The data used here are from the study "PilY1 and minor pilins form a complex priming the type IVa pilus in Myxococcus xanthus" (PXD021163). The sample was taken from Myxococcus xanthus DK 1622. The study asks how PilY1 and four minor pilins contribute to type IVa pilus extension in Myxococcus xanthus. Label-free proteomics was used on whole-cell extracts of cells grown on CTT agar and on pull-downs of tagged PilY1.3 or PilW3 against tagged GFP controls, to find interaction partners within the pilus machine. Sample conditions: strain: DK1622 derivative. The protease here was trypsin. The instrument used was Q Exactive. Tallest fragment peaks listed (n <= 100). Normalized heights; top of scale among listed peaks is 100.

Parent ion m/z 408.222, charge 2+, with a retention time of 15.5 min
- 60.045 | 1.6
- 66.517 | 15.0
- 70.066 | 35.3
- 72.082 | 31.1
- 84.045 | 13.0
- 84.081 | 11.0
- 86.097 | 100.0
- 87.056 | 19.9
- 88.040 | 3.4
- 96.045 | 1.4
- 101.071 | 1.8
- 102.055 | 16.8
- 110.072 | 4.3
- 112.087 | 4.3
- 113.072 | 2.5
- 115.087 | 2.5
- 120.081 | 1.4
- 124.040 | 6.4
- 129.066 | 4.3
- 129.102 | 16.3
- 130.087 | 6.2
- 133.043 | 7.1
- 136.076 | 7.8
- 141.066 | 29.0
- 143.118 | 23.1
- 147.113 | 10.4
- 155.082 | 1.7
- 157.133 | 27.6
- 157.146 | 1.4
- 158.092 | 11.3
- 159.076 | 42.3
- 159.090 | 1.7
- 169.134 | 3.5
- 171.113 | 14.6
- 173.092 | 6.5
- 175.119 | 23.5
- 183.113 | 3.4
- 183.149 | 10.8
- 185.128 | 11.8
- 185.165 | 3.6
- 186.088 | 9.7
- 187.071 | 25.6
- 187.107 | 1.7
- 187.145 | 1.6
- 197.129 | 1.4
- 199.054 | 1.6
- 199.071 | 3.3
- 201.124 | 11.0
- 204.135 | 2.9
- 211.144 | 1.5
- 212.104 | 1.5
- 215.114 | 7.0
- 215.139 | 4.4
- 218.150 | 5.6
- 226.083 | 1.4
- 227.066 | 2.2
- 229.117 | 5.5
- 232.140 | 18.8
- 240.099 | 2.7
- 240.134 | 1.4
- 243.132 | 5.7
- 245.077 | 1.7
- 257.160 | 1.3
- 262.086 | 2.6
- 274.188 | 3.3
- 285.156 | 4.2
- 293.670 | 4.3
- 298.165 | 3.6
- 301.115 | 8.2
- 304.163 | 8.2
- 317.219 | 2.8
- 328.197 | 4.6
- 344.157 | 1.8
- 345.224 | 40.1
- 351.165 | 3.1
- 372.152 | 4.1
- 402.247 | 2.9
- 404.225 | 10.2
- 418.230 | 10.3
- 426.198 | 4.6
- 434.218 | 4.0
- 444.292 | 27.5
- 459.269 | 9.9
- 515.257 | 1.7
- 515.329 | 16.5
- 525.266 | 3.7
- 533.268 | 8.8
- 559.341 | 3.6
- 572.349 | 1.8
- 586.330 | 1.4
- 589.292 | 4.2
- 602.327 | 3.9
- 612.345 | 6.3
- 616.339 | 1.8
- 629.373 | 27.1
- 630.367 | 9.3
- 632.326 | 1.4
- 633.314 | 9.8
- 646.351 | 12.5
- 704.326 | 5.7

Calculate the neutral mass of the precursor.
Neutral mass: 814.429 Da; formula: (m/z − 1.00728) × 2.

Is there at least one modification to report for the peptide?
None.

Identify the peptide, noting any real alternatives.
GENAVLGR [almost certain]

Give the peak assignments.
imm. V: 72.082
imm. E-H2O: 84.045
imm. L/I: 86.097
imm. N: 87.056
imm. E: 102.055
imm. R-NH3: 112.087
AV-CO internal: 143.118
y1-NH3: 158.092
a2: 159.076
AV internal: 171.113
y1: 175.119
NA internal: 186.088
b2: 187.071
y2-NH3: 215.114
y2: 232.140
NAV internal: 285.156
b3: 301.115
y3-NH3: 328.197
a4: 344.157
y3: 345.224
b4: 372.152
y4: 444.292
y5: 515.329
y6-NH3: 612.345
y6: 629.373

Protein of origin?
Polyketide synthase (MXAN_4292, Q1D4F6), residues 1108 to 1115.

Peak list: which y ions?
y1, y2, y3, y4, y5 and y6.

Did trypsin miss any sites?
It has none.

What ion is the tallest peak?
m/z 86.097 is assigned as imm. L/I, that is, the immonium ion of leucine or isoleucine.